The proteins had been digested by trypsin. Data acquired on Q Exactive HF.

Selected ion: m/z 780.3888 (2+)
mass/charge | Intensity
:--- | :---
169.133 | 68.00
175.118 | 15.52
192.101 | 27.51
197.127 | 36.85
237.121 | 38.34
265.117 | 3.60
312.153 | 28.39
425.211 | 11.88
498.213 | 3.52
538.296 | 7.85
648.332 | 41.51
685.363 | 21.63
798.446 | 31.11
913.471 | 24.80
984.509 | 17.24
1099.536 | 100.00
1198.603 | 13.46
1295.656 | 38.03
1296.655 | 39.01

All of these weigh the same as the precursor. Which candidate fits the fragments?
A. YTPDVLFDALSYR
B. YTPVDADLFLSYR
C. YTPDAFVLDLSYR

Answer: B, YTPVDADLFLSYR.

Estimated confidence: firm
Peak annotations:
- 175.118: y1 +R
- 425.211: y3 +SY
- 538.296: y4 +L
- 685.363: y5 +F
- 798.446: y6 +L
- 913.471: y7 +D
- 984.509: y8 +A
- 1099.536: y9 +D
- 1198.603: y10 +V
- 1295.656: y11 +P
- 648.332: y11++
- 265.117: b2 +YT
- 237.121: a2
- 169.133: int(PV-CO)
- 197.127: int(PV)
- 312.153: int(PVD)
- 498.213: int(PVDAD)
- 1296.655: y11 M+1